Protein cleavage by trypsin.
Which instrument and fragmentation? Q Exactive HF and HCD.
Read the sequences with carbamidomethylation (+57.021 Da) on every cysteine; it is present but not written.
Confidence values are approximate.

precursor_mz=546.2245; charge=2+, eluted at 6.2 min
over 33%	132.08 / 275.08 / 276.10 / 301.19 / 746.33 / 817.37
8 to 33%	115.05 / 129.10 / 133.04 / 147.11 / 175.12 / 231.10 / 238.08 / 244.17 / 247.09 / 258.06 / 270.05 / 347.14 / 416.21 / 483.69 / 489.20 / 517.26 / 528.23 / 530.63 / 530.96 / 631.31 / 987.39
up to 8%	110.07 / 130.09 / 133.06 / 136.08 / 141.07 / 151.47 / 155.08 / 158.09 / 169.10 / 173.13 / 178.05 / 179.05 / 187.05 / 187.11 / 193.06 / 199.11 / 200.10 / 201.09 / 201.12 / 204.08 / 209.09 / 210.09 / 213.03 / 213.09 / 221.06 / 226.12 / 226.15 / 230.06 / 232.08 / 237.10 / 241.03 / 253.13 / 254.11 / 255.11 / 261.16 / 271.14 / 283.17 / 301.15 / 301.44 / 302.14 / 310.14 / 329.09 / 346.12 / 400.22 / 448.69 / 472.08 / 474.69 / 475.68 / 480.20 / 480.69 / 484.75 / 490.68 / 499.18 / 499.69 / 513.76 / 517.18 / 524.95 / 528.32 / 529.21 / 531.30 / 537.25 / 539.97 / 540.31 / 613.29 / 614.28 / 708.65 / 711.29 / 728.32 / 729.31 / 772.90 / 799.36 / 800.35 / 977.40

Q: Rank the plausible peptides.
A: NCADNTDGPK
Reliability: 99%

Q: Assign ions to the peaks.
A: 147.11 y1 | 244.17 y2 | 301.19 y3 | 416.21 y4 | 517.26 y5 | 631.31 y6 | 746.33 y7 | 817.37 y8 | 977.40 y9 | 489.20 y9(2+) | 275.08 b2 | 346.12 b3 | 129.10 y1-H2O | 130.09 y1-NH3 | 226.15 y2-H2O | 283.17 y3-H2O | 613.29 y6-H2O | 614.28 y6-NH3 | 728.32 y7-H2O | 729.31 y7-NH3 | 799.36 y8-H2O | 800.35 y8-NH3 | 480.20 y9-H2O(2+) | 480.69 y9-NH3(2+) | 258.06 b2-NH3 | 329.09 b3-NH3 | 247.09 a2 | 155.08 int(GP) | 204.08 int(CA-CO) | 232.08 int(CA) | 133.04 imm C(cam)

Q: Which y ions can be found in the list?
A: y1, y2, y3, y4, y5, y6, y7, y8 and y9.

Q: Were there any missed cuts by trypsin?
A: No.